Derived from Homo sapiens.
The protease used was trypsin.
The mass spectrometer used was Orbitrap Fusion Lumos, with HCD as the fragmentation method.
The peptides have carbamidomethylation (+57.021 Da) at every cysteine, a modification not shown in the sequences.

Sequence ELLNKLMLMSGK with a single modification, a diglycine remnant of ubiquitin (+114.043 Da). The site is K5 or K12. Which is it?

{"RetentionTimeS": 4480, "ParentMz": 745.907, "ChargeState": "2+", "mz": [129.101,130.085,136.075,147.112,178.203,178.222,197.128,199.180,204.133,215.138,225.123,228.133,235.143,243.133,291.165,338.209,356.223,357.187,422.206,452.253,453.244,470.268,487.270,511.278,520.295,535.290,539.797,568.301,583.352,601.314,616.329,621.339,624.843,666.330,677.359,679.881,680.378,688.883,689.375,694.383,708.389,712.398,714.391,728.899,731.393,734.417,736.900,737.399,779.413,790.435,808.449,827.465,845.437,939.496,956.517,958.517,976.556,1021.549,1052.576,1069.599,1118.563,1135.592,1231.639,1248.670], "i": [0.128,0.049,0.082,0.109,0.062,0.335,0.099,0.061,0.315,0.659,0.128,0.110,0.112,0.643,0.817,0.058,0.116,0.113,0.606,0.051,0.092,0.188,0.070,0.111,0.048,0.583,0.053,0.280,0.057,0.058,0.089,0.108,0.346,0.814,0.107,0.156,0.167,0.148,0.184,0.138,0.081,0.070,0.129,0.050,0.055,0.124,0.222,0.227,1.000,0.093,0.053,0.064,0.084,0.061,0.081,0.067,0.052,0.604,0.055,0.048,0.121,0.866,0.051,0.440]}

Result: site K5, ELLNK(gg)LMLMSGK. Localization to K5 is in line with y_3 at 291.165, y_6 at 666.330 and y_7 at 779.413; localization to K12 is not.

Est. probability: 0.99
Fragment assignments:
y_1-H2O	129.10
y_1-NH3	130.09
y_1	147.11
y_2	204.13
a_2	215.14
b_2-H2O	225.12
int. LN	228.13
b_2	243.13
y_3	291.17
b_3-H2O	338.21
int. NK(gg)	357.19
y_4	422.21
b_4-H2O	452.25
int. LNK(gg)	470.27
int. K(gg)LM	487.27
y_8²⁺	511.28
y_5	535.29
y_9²⁺	568.30
int. LLNK(gg)	583.35
int. NK(gg)LM	601.31
y_10-NH3²⁺	616.33
y_10²⁺	624.84
y_6	666.33
b_5-H2O	694.38
b_5	712.40
precursor-H2O²⁺	736.90
precursor-NH3²⁺	737.40
y_7	779.41
b_6-NH3	808.45
b_7-NH3	939.50
b_7	956.52
y_8	1021.55
b_8-NH3	1052.58
b_8	1069.60
y_9-NH3	1118.56
y_9	1135.59
y_10-NH3	1231.64
y_10	1248.67